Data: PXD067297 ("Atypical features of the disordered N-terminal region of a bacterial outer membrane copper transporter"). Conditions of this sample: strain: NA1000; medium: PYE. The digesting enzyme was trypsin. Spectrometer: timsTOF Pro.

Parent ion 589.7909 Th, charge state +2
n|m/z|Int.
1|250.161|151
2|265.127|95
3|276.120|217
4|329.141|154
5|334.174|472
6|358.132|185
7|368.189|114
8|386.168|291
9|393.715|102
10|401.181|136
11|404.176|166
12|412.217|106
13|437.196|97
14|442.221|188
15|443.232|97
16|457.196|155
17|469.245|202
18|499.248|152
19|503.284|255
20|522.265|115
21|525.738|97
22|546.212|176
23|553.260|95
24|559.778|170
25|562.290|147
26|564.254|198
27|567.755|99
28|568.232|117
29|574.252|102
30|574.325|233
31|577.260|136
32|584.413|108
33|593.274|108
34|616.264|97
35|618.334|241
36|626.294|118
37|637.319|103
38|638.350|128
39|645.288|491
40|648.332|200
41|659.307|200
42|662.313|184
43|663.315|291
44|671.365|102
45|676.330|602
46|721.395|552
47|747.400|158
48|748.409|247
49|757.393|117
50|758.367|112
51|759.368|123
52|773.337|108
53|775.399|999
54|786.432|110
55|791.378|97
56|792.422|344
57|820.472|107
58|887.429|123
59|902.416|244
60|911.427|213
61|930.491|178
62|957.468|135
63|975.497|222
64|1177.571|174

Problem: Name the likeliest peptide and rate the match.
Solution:
1. IYGLDNVQAGE (confidence 99%)

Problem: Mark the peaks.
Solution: y3 (276.120), y4 (404.176), y9 (902.416), b3 (334.174), b5 (562.290), b6 (676.330), b7 (775.399), y4-H2O (386.168), b6-NH3 (659.307), b7-H2O (757.393), b7-NH3 (758.367), b9-NH3 (957.468), a6 (648.332), a7 (747.400)